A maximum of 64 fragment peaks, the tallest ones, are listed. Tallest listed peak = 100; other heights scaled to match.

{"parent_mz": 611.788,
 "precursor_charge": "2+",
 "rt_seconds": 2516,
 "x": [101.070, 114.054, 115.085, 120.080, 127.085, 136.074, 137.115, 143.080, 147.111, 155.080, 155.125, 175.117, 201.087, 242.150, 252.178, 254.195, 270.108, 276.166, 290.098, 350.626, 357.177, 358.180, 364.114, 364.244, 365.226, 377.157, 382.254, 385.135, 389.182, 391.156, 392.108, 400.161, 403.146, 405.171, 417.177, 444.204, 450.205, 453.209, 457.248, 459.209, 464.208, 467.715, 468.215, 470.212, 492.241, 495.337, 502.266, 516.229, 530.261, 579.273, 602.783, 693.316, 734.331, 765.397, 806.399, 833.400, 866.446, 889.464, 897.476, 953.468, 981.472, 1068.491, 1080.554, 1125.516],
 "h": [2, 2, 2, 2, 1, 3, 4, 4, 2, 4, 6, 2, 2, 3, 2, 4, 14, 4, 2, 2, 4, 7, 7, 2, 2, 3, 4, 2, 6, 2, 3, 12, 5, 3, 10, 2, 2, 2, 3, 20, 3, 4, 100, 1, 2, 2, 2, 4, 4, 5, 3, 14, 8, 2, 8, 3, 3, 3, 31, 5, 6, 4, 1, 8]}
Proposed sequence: PGDFINSSETR (0.99)
PTMs: none; Molecular formula: C51H79N15O20; Share of listed intensity explained: 25%; Bond coverage: 9 of 10; Source protein: CLIP-associating protein 2 (CLASP2, O75122); Organism: Homo sapiens; Order not fixed by the main ion series: S8-E9
Peak annotations: 120.08 Imm-F; 127.09 a2; 155.08 b2; 175.12 y1; 270.11 b3; 276.17 y2; 389.18 a4; 417.18 b4; 492.24 y4; 502.27 a5; 530.26 b5; 579.27 y5; 602.78 precursor-H2O++; 693.32 y6; 806.40 y7; 953.47 y8; 1068.49 y9; 1125.52 y10

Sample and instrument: This sample is of Homo sapiens origin. Experimental condition: material: cells; strain: 143B.TK- and its rho0 derivative (mixed); method: SILAC labelling, Q Exactive; silac mix: rho0 cells versus parental 143B.TK- cells. The peptide ions were fragmented by HCD.